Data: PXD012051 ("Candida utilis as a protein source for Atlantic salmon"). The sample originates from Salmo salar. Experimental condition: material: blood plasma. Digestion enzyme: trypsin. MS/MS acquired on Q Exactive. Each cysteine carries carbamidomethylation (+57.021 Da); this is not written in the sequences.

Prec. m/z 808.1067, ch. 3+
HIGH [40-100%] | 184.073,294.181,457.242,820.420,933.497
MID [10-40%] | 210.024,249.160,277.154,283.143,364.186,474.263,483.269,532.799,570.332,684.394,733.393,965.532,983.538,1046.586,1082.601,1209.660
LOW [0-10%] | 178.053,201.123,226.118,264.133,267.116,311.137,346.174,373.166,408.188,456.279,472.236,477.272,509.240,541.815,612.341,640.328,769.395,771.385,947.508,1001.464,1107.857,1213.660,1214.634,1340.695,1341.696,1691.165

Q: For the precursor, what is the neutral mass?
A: 2421.298 Da = 3 × (m/z − 1.00728).

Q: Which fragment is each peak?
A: 201.123 is int TV; 277.154 is y_2-NH3; 283.143 is int YF-CO; 294.181 is y_2; 311.137 is int YF; 346.174 is int LSY-H2O; 364.186 is int LSY; 456.279 is b_4; 457.242 is y_3; 472.236 is int KDLD; 477.272 is int YLLS; 483.269 is b_9-H2O(2+); 532.799 is b_10-H2O(2+); 541.815 is b_10(2+); 570.332 is y_4; 684.394 is b_6; 733.393 is y_5; 820.420 is y_6; 933.497 is y_7; 965.532 is b_9-H2O; 983.538 is b_9; 1046.586 is y_8; 1082.601 is b_10; 1209.660 is y_9; 1213.660 is b_11; 1340.695 is y_10; 1341.696 is y_10 13C

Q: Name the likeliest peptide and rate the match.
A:
1. LVKDLDPTTVMYLLSYIYFK (99%)

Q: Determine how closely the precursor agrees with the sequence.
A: The theoretical m/z is 808.1041, which gives an error of +3.2 ppm.

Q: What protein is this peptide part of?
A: Thyroxine-binding globulin (LOC106585699, A0A1S3PJY5), residues 276 to 295 (not unique: other genes encoding it, 1).